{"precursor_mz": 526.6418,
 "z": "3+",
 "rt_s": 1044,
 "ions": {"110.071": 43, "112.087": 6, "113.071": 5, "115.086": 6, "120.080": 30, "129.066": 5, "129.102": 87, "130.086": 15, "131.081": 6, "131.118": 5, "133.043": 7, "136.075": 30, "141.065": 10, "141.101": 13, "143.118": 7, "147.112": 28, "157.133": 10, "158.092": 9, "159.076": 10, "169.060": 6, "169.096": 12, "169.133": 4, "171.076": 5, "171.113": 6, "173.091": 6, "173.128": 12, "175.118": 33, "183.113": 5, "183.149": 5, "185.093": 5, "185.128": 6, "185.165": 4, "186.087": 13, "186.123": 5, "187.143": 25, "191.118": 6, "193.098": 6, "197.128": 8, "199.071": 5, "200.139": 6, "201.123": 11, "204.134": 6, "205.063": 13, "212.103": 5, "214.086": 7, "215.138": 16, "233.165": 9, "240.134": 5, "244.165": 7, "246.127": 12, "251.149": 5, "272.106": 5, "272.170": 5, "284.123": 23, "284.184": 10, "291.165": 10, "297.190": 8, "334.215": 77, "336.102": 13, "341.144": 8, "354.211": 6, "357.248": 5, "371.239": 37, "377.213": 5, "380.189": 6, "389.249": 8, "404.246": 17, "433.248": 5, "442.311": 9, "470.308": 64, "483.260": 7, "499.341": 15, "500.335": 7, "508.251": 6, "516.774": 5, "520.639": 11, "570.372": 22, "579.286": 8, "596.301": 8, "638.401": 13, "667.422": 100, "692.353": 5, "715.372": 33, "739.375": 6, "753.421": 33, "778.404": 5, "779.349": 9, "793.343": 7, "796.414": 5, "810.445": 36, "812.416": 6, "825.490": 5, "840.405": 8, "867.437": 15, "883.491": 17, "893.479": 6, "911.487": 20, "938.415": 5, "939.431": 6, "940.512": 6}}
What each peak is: 175.118 (y1); 499.341 (y4); 570.372 (y5); 667.422 (y6); 334.215 (y6++); 825.490 (y8); 940.512 (y9); 371.239 (b3); 186.123 (b3++); 470.308 (b4); 284.184 (b5++); 638.401 (b6); 753.421 (b7); 377.213 (b7++); 810.445 (b8); 911.487 (b9); 158.092 (y1-NH3); 404.246 (y8-H2O++); 354.211 (b3-NH3); 893.479 (b9-H2O); 442.311 (a4); 883.491 (a9); 520.639 (parent-H2O+++); 284.123 (internal-PAD); 297.190 (internal-PAK); 341.144 (internal-PADG); 112.087 (immonium R-NH3)
Proposed sequence: RLTVPADGTPAKPVR
Estimated probability: 0.99
PTMs: none
Formula: C69H120N22O20
Theoretical neutral mass: 1576.9049 Da
Bonds covered: 10 of 14
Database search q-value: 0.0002
Observed mass: 1576.904 Da
Order taken from the database: R1-T3, K12-V14

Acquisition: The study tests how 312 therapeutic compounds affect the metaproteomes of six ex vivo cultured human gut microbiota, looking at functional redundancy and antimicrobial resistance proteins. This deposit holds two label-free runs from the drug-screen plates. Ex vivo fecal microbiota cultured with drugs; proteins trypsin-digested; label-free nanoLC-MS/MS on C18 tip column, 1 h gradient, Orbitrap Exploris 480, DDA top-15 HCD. Conditions of this sample: organism: human gut metagenome; material: feces (ex vivo cultured gut microbiota). Cleaved with trypsin. The fragmentation method was HCD, and the measurements were made on Orbitrap Exploris 480.